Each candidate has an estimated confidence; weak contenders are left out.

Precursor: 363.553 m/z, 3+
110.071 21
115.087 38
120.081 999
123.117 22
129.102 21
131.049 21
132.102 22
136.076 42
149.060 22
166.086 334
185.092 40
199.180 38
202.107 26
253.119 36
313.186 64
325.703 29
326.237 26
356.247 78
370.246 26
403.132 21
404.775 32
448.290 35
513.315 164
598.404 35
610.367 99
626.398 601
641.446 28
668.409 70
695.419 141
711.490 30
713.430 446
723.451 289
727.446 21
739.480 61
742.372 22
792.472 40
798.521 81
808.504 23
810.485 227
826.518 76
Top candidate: ILRKDIPSF - 0.90
Chemical formula: C51H85N13O13 | Theoretical neutral mass: 1087.6390 Da | Explained intensity: 53% | Backbone bonds with an ion: 4 of 8 | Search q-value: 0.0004 | Protein match: 26S proteasome non-ATPase regulatory subunit 8 (PSMD8, P48556)
Peak identities:
* 166.086 = y1
* 253.119 = y2
* 626.398 = b5
* 739.480 = b6
* 370.246 = b6^2+
* 199.180 = a2
* 598.404 = a5
* 711.490 = a6
* 185.092 = PS internal
* 513.315 = LRKD internal
* 120.081 = imm F

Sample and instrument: The sample is from Homo sapiens. Sample conditions: material: lung tumor tissue; clinical group: non-small cell lung carcinoma; extract: MHC class I immunoprecipitation (W6/32), eluted peptides. No protease was added before measurement. The mass spectrometer used for acquisition was orbitrap.